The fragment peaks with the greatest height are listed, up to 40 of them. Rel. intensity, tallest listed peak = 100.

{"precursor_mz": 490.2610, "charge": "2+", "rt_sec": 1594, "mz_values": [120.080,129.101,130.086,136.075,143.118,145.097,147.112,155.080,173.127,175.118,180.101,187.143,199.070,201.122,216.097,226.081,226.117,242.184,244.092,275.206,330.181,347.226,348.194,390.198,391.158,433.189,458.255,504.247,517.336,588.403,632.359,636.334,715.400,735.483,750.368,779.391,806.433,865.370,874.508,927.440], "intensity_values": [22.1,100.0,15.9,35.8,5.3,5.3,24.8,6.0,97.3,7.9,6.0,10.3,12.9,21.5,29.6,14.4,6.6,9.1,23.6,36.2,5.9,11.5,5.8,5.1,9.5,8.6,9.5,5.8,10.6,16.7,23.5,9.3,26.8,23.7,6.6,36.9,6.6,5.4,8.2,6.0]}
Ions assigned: 147.112 y(1), 347.226 y(3), 517.336 y(5), 632.359 y(6), 779.391 y(7), 390.198 y(7)^2, 201.122 b(2), 129.101 y(1)-H2O, 130.086 y(1)-NH3, 173.127 a(2), 458.255 p-CH4SO^2
Peptide call: SLM(+15.99)DGLTVK (prob. 0.99)
Molecular formula: C41H74N10O15S
Calculated monoisotopic mass: 978.5056 Da
Precursor error: +1.9 ppm
Matched intensity: 49%
Backbone bonds with an ion: 5 of 8
Measured neutral mass: 978.507 Da

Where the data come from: Species of origin: Caenorhabditis elegans. Conditions of this sample: material: embryos; treatment: heat stress (26 °C); extract: GFP-Trap immunoprecipitation. Proteins were cut into peptides with trypsin. Acquired on Orbitrap Exploris 480 with HCD.